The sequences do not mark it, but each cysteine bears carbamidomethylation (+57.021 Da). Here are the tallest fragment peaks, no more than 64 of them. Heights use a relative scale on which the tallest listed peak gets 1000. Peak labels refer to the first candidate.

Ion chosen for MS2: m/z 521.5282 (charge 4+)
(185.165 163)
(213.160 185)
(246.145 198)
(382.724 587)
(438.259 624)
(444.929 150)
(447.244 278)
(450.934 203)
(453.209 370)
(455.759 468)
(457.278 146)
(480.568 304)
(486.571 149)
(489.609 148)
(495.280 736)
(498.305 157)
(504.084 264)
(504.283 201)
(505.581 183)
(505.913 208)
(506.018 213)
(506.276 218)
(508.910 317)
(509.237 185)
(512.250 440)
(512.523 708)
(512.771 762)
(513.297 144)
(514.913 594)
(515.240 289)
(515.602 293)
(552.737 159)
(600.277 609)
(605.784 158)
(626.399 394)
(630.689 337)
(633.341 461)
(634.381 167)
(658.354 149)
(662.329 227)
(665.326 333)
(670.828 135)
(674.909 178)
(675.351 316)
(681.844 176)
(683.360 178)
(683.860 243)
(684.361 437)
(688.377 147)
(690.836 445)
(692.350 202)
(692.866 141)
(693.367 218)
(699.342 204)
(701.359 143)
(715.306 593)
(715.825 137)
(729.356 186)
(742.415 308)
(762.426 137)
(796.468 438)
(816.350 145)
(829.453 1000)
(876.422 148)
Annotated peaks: 495.28 is b15+++, 600.28 is y4, 715.31 is y5, 633.34 is y17+++, 626.40 is b6, 453.21 is y3, 665.33 is y12++, 742.42 is b15++, 729.36 is y13++, 634.38 is b13++, 498.31 is b5, 486.57 is y13+++, 816.35 is y6
Putative IDs:
1) GQKLAKQAAKAATTDFDRY (prob. 0.90)
Mods: none; Elemental formula: C91H147N27O29; Precursor error: -1.0 ppm; Backbone bonds with an ion: 8 of 18; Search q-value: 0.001; From protein: Large ribosomal subunit protein eL14 domain-containing protein (CHLRE_17g701200v5, A8IQE3); Location: 90-108; Taxon: Chlamydomonas reinhardtii; Precursor neutral mass: 2082.084 Da

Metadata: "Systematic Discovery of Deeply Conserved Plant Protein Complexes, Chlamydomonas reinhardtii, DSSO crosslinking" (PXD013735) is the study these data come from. The sample was obtained from Chlamydomonas reinhardtii. Co-fractionation and crosslinking mass spectrometry to discover conserved protein complexes in Chlamydomonas reinhardtii. A native cell extract was separated by size exclusion chromatography. Each fraction was crosslinked with DSSO and digested with trypsin or chymotrypsin, and each digest was run twice. Sample details: run type: fraction series; strain: UTEX 90; material: whole-cell native extract; treatment: DSSO crosslinking (0.5 mM, 1 hour); extract: size exclusion chromatography fraction of native extract; fraction: SEC fraction 14. The peptides come from proteins digested with chymotrypsin. MS2 spectra: CID, acquired on Orbitrap Fusion Lumos.